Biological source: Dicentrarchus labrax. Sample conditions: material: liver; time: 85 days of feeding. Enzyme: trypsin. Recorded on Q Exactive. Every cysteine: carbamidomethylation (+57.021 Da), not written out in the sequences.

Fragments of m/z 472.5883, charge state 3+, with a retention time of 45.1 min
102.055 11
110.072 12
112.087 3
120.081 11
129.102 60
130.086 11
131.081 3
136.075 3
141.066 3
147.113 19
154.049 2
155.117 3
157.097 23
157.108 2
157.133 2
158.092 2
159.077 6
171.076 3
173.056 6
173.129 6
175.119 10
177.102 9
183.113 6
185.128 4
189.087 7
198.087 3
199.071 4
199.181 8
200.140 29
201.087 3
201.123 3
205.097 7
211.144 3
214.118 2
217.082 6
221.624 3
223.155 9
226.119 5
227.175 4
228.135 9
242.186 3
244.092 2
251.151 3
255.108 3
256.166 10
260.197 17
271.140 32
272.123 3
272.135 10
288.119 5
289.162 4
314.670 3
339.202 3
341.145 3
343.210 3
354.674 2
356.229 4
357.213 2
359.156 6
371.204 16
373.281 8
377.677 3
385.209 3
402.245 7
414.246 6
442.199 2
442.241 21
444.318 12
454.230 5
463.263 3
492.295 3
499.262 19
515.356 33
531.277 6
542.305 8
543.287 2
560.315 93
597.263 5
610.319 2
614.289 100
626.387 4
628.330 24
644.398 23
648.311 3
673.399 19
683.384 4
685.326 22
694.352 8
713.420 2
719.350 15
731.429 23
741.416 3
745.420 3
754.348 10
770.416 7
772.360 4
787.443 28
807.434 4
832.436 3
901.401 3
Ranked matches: {"RDVAGDASEAALLK": "high"}
Chemical formula: C59H102N18O22
Calculated mass: 1414.7416 Da
Explained intensity: 50%
Bonds covered: 12 of 13
From protein: Sodium/potassium-transporting ATPase subunit alpha (A0A0H4U807)
Organism: Dicentrarchus labrax
Measured neutral mass: 1414.743 Da
Order not shown by the fragments: R1-D2
Peak labels:
y(1) 147.113
y(2) 260.197
y(3) 373.281
y(4) 444.318
y(5) 515.356
y(6) 644.398
y(7) 731.429
b(2) 272.135
b(3) 371.204
b(4) 442.241
b(4) 2+ 221.624
b(5) 499.262
b(6) 614.289
b(7) 685.326
b(8) 772.360
b(9) 901.401
y(1)-H2O 129.102
y(1)-NH3 130.086
y(2)-H2O 242.186
y(6)-H2O 626.387
y(7)-H2O 713.420
y(7)-H2O 2+ 357.213
b(2)-NH3 255.108
b(3)-H2O 2+ 177.102
b(6)-NH3 597.263
b(8)-H2O 754.348
b(8)-H2O 2+ 377.677
b(9)-H2O 2+ 442.199
a(3) 343.210
a(4) 414.246
int VAG 228.135
int AGD 244.092
int AAL 256.166
int EAA 272.123
int ASE 288.119
int ASEA 359.156
int EAAL 385.209
imm(E) 102.055
imm(R-NH3) 112.087